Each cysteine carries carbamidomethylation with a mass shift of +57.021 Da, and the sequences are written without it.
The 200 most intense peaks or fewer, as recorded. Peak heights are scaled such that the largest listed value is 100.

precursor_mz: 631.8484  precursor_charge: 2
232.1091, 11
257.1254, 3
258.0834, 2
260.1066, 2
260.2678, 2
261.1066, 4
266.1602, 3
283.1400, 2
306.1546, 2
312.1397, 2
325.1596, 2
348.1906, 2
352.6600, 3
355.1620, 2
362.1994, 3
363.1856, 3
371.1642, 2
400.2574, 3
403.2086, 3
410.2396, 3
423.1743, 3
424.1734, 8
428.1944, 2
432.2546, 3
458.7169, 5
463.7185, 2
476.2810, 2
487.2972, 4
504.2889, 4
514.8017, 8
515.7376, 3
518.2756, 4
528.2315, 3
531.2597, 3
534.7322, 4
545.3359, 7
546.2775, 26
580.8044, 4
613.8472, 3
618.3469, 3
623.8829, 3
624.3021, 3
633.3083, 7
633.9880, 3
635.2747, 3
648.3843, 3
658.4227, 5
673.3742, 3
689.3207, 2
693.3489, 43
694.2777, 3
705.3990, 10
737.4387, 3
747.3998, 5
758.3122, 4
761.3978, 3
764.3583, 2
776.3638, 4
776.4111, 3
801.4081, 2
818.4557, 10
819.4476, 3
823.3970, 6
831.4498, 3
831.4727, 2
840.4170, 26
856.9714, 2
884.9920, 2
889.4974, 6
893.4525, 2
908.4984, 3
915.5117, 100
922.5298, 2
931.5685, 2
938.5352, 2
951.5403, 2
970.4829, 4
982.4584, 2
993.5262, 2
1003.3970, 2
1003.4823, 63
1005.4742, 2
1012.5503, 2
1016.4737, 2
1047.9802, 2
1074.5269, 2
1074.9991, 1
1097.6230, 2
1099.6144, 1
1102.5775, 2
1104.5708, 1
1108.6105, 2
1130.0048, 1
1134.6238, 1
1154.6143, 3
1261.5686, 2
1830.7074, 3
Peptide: YAIPCLIGISR
Probability: 99%
Mods: only the fixed ones; Elemental formula: C57H95N15O15S; Calculated monoisotopic mass: 1261.6853 Da; Precursor error: -2.4 ppm; Explained intensity: 25%; Bond coverage: 7 of 10; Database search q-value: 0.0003; Taxon: Homo sapiens
Marked peaks: 348.1906 -> b3; 432.2546 -> y4; 514.8017 -> y9++; 545.3359 -> y5; 658.4227 -> y6; 818.4557 -> y7; 831.4498 -> b7; 915.5117 -> y8; 1099.6144 -> y10

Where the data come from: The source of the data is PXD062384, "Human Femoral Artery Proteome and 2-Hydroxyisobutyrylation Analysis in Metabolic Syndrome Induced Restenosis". The sample derives from Homo sapiens. The peptides come from proteins digested with trypsin. These spectra were measured on timsTOF Pro. The peak lists were processed by MaxQuant, which moves fragments of known charge to their 1+ m/z.